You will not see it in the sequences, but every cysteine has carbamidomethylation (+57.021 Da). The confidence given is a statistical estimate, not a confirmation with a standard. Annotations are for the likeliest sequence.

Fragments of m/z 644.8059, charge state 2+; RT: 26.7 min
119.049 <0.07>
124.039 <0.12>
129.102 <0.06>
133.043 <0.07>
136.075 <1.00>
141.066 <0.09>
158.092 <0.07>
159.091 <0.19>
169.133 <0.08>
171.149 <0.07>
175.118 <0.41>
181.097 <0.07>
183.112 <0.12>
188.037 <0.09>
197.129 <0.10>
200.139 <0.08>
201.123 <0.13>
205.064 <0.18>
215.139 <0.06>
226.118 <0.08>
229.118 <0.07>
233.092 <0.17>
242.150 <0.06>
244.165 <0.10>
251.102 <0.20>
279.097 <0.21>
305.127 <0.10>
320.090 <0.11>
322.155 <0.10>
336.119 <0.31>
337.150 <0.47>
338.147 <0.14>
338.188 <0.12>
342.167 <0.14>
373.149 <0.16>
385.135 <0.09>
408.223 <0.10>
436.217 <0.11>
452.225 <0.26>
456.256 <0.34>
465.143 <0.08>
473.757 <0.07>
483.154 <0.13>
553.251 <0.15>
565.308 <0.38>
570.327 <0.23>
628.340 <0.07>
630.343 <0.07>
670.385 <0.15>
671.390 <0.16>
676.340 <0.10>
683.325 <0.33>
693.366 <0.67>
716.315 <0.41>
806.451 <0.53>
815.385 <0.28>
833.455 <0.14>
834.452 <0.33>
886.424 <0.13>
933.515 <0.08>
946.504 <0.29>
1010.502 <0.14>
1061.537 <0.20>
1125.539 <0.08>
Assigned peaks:
136.075: immonium Y
693.366: y5
806.451: y6
175.118: y1
565.308: y4
336.119: b3
946.504: y8-CH4SO
452.225: y3
279.097: b2
251.102: a2
1061.537: y9-CH4SO
205.064: internal-GM(ox)
1010.502: y8
483.154: b4
320.090: internal-DGM(ox)
676.340: y5-NH3
465.143: b4-H2O
1125.539: y9
158.092: y1-NH3
242.150: internal-IQ
Potential peptides:
* YDGM(ox)IQLNYR, 99%
Molecular formula: C56H85N15O18S
Precursor error: +4.2 ppm
Order not fixed by the main ion series: N8-Y9

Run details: The biological material was derived from Homo sapiens. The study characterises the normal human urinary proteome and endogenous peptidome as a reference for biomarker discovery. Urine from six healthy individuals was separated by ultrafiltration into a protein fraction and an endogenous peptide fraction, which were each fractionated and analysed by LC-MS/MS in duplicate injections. Note that fragmentation was by HCD.